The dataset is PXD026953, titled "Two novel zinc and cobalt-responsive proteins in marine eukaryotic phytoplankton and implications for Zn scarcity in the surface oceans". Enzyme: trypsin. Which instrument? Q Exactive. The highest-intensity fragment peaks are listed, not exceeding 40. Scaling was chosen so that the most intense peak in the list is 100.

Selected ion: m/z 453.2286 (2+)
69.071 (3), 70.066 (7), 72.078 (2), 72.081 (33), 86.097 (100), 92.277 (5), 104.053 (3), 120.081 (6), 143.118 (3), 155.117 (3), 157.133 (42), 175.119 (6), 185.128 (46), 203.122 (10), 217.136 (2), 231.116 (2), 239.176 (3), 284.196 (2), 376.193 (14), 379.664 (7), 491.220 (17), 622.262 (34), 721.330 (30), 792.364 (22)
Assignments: 175.119 y1 | 376.193 y3 | 491.220 y4 | 622.262 y5 | 721.330 y6 | 792.364 y7 | 185.128 b2 | 284.196 b3 | 157.133 a2 | 203.122 int(VM-CO) | 231.116 int(VM) | 72.081 imm. V | 86.097 imm. L/I | 104.053 imm. M
Interpretation: IAVMDSNR - 0.99
Calculated monoisotopic mass: 904.4437 Da
Precursor mass error: -1.1 ppm
Matched intensity: 90%
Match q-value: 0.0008
Measured neutral mass: 904.443 Da
Order taken from the database: S6-N7